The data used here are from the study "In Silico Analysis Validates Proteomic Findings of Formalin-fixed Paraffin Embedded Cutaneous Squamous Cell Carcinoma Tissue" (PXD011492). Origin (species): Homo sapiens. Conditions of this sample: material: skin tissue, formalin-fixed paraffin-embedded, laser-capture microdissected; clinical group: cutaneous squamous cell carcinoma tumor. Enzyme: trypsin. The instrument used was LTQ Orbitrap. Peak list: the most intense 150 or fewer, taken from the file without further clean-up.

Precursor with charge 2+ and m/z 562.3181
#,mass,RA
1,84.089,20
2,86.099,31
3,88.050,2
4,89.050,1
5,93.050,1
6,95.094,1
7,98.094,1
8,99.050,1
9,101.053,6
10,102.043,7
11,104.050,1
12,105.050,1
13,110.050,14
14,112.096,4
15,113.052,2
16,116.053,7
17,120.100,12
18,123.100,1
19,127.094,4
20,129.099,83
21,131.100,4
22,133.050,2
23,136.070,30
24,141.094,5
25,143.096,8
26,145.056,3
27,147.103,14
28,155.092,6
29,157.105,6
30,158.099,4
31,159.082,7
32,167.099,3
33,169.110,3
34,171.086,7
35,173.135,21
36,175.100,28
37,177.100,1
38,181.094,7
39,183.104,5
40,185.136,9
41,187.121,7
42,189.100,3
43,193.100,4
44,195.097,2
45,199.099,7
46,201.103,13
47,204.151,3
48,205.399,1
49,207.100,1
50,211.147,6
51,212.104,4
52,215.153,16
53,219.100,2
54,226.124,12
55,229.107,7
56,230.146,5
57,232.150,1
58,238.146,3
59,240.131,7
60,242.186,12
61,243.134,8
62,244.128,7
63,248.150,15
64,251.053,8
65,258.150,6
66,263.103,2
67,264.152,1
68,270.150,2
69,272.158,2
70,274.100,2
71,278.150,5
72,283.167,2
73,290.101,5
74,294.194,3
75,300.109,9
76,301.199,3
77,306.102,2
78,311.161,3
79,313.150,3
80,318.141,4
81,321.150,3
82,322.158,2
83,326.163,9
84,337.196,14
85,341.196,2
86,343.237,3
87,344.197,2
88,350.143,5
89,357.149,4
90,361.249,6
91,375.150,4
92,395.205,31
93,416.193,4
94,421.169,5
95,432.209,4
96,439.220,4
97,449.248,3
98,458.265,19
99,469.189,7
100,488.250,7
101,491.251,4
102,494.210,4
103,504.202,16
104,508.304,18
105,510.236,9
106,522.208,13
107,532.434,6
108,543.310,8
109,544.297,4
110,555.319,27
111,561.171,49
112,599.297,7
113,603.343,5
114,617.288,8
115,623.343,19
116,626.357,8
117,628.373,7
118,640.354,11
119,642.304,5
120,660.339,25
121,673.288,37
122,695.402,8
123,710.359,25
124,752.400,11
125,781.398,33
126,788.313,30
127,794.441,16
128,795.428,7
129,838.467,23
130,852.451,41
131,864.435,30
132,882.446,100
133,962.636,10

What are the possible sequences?
LKTASDFITK
Confidence in the match: high

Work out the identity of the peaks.
882.45 = y8 | 781.40 = y7 | 86.10 = immonium L/I | 864.44 = y8-18 | 710.36 = y6 | 623.34 = y5 | 508.30 = y4 | 242.19 = b2 | 599.30 = b6-17 | 361.25 = y3 | 230.15 = y2-18 | 421.17 = internal ASDF | 375.15 = internal TASD | 343.24 = b3 | 274.10 = internal ASD

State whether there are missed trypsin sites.
Count: 1. Location: after K2.

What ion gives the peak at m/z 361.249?
The ion y3 gives the peak at m/z 361.249; it corresponds to the last 3 residues (ITK), charge 1+.